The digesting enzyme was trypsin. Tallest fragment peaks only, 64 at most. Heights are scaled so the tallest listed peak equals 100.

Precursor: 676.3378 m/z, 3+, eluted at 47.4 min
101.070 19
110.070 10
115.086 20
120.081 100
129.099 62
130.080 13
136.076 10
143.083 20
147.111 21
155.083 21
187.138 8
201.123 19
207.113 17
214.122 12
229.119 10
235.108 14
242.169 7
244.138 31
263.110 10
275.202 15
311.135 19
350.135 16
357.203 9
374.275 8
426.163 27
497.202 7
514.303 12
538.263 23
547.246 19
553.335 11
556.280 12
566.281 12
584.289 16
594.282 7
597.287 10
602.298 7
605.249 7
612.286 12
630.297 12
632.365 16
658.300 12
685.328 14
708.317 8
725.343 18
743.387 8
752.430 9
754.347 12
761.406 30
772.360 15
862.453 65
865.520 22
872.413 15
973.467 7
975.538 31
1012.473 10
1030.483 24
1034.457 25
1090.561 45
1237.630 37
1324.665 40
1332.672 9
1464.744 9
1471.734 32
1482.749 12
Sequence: QAQDIFSFDLTEEEVKK
Assignment confidence: confident, 99%
Elemental formula: C90H139N21O32
Theoretical neutral mass: 2025.9895 Da
Matched intensity: 55%
Cleavages seen: 10 of 16
Stretches of unproven order: Q1-I5, V15-K16
Peak identities: 120.08 Imm-F, 862.45 y7, 1090.56 y9, 1324.67 y11, 1237.63 y10, 1471.73 y12, 975.54 y8, 761.41 y6, 426.16 b4-NH3, 1034.46 b9-H2O, 538.26 b5-H2O, 147.11 y1, 201.12 int. DI-CO, 311.14 b3-NH3, 101.07 a1, 207.11 int. FS-CO, 350.14 int. SFD, 632.37 y5, 772.36 b7-H2O, 685.33 b6-H2O, 235.11 int. FS, 556.28 b5, 229.12 int. DI, 374.28 y3, 743.39 y6-H2O, 497.20 int. FSFD